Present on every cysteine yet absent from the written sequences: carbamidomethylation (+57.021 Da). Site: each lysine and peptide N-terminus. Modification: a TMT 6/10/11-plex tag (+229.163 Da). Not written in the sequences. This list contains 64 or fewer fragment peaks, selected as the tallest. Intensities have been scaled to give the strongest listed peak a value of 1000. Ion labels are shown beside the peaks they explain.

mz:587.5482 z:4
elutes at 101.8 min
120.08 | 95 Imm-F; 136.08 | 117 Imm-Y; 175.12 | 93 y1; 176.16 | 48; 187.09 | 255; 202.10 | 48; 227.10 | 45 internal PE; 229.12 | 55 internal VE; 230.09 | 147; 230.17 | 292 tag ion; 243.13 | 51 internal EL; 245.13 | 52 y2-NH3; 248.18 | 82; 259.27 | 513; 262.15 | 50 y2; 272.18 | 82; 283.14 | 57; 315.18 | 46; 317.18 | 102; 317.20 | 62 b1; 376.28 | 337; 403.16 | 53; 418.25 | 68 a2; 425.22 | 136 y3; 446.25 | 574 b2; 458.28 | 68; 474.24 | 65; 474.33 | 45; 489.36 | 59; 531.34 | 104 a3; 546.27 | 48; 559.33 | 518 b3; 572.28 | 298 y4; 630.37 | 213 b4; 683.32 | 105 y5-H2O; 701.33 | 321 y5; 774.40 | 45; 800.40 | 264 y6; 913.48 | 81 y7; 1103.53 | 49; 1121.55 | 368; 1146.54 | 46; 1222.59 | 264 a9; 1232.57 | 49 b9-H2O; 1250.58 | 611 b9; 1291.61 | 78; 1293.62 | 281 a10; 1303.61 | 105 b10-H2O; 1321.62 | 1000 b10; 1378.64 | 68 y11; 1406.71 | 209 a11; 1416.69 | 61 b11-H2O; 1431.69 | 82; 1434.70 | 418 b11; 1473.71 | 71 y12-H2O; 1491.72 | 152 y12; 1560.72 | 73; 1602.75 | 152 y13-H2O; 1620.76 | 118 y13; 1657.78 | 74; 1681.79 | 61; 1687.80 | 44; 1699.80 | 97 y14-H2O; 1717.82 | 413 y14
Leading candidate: SELAPEINEALIVEFYSR + a calcium ion in place of two protons (+37.947 Da) (site open) (fairly high)

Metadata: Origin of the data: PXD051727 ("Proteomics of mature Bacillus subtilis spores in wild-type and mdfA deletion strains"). Taxonomy: Bacillus subtilis PY79. Recorded for this sample: strain: PY79; material: mature spores; extract: high pH reversed-phase peptide fraction; fraction: 3. Digestion enzyme: trypsin. Analysis was carried out on Orbitrap Fusion.